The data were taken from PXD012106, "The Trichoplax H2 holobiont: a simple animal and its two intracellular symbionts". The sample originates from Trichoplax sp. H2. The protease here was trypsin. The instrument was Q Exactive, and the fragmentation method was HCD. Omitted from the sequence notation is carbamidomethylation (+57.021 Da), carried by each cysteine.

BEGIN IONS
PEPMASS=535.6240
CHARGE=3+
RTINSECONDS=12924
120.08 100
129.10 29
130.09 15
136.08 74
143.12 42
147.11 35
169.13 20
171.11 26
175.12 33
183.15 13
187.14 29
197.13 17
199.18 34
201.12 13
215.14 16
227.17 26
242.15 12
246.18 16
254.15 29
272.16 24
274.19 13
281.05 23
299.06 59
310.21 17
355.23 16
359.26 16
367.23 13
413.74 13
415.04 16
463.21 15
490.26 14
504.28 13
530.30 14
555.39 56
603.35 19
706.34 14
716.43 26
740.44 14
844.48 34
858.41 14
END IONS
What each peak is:
147.11,y1 +K
246.18,y2 +V
359.26,y3 +L
555.39,y5 +PV
171.11,b2 +GL
272.16,b3 +T
129.10,y1-H2O
130.09,y1-NH3
254.15,b3-H2O
367.23,b4-H2O
143.12,a2
310.21,int(PVL)
136.08,immonium Y
Match: GLTIYGSDDQPVLVK (highly likely, 90%)
Calculated mass: 1603.8457 Da | Error: +2.8 ppm | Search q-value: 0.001 | Neutral mass: 1603.850 Da | Stretches of unproven order: G1-L2, I4-Q10, P11-V12